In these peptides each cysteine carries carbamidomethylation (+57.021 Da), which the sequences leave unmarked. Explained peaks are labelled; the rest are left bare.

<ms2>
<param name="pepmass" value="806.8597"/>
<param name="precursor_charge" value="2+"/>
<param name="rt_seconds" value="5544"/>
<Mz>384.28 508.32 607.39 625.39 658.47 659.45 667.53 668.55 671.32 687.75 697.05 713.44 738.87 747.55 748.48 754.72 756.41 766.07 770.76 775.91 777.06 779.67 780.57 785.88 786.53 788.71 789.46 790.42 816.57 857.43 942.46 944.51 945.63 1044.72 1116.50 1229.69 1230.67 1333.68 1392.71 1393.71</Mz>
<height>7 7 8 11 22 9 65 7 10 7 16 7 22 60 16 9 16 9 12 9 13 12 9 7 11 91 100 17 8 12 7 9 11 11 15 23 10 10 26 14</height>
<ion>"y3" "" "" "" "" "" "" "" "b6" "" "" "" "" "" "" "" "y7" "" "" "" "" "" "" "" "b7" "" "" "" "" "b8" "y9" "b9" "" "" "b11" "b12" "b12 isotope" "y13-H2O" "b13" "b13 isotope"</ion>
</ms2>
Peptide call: NFPPSQDASGDLYTT, 90%
PTMs: none
Molecular formula: C70H101N17O27
Theoretical neutral mass: 1611.7053 Da
Precursor error: -0.3 ppm
Backbone bonds with an ion: 7 of 14
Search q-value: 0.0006
Order not shown by the fragments: N1-Q6, G10-D11

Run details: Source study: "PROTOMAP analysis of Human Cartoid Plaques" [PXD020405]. In terms of species, the sample is from Homo sapiens. Recorded for this sample: material: carotid atherosclerotic plaque tissue; clinical group: carotid atherosclerosis; method: SDS-PAGE in-gel tryptic digest, label-free LC-MS/MS; fraction: gel band 9. Proteolysis was carried out with trypsin. The data were collected using CID fragmentation. Low-resolution MS/MS; allow 0.5 m/z on fragment masses.